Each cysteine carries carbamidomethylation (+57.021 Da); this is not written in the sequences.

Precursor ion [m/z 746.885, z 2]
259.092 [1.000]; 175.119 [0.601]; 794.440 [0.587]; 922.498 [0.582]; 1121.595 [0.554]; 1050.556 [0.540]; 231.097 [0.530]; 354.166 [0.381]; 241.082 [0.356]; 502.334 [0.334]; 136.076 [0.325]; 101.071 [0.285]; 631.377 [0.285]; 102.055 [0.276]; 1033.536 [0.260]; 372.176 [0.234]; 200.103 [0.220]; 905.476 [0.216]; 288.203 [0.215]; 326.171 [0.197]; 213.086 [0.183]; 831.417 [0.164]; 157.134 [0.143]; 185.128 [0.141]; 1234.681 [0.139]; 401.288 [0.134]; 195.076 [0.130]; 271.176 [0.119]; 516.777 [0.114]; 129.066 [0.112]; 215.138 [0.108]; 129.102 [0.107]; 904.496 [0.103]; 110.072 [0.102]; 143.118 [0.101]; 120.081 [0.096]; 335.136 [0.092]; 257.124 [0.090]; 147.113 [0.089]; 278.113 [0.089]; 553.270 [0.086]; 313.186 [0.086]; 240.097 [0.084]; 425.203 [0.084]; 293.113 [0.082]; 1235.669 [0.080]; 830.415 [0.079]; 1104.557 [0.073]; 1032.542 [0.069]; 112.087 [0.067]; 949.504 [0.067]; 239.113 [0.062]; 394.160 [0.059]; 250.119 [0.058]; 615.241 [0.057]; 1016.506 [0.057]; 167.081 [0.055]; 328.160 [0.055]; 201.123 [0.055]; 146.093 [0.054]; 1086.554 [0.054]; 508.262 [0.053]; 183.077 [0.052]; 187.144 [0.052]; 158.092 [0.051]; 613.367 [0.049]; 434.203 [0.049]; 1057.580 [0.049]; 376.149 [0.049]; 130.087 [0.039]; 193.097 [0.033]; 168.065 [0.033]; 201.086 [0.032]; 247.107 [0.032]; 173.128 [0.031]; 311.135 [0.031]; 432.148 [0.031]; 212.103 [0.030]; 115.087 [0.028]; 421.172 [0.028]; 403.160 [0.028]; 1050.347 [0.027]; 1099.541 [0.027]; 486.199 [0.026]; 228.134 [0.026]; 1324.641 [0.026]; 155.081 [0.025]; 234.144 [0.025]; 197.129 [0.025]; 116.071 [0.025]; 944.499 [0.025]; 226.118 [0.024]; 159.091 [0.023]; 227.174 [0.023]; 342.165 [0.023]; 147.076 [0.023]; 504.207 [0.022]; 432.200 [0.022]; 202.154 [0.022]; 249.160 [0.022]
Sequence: EELAQQYETILR 99%
Modifications: none
Calculated monoisotopic mass: 1491.7569 Da
Cleavages seen: 10 of 11
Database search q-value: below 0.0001
Source protein: Synaptic vesicle glycoprotein 2A (Sv2a, Q9JIS5)
Organism: Mus musculus
Neutral mass: 1491.755 Da
Assignments: {"Q immonium": 101.071, "a1": 102.055, "R-NH3 immonium": 112.087, "Y immonium": 136.076, "internal LA-CO": 157.134, "y1-NH3": 158.092, "y1": 175.119, "internal LA": 185.128, "internal TI-CO": 187.144, "internal TI-H2O": 197.129, "internal AQ": 200.103, "internal TI": 215.138, "internal IL": 227.174, "a2": 231.097, "b2-H2O": 241.082, "internal QQ": 257.124, "b2": 259.092, "y2-NH3": 271.176, "y2": 288.203, "internal YE": 293.113, "internal LAQ": 313.186, "internal AQQ": 328.160, "b3-H2O": 354.166, "b3": 372.176, "internal YET-H2O": 376.149, "internal YET": 394.160, "y3": 401.288, "internal QYE-H2O": 403.160, "internal QYE": 421.172, "b4-H2O": 425.203, "y4": 502.334, "y8-H2O^2": 516.777, "y5-H2O": 613.367, "y5": 631.377, "y6": 794.440, "y7-H2O": 904.496, "y7-NH3": 905.476, "y7": 922.498, "y8-H2O": 1032.542, "y8-NH3": 1033.536, "y8": 1050.556, "y9-NH3": 1104.557, "y9": 1121.595, "y10": 1234.681}

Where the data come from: The sample is from Mus musculus. Digestion of the proteins employed trypsin. The experiment used Q Exactive as its mass spectrometer.